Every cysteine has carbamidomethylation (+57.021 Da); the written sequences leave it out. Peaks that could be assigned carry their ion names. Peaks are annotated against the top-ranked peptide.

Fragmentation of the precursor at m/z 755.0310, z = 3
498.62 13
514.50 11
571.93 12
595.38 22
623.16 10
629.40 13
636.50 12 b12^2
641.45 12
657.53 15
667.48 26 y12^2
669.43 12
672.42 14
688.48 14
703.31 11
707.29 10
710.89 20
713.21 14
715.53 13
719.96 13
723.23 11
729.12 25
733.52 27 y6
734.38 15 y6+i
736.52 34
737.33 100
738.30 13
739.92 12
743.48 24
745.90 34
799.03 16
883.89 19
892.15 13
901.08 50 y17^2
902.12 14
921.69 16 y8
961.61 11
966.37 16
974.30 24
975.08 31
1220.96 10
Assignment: DAEFPAEGLEVLATSSQQSQR
Conf.: 90%
Mods: none
Chemical formula: C95H151N27O37
Calculated mass: 2262.0764 Da
Precursor error: -2.3 ppm
Matched intensity: 19%
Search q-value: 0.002
Protein match: Protein prune homolog 2 (Prune2, Q52KR3)
Stretches of unproven order: D1-F4, P5-L9, E10-L12, T14-S15, S16-R21

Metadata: Sample source (organism): Mus musculus. Sample details: strain: Neuro2A; material: cells; extract: anti-FLAG immunoprecipitate, SDS-PAGE separated. Digestion protease: trypsin. These spectra were measured on LTQ Orbitrap. MS2 resolution: low (0.5 m/z tolerance).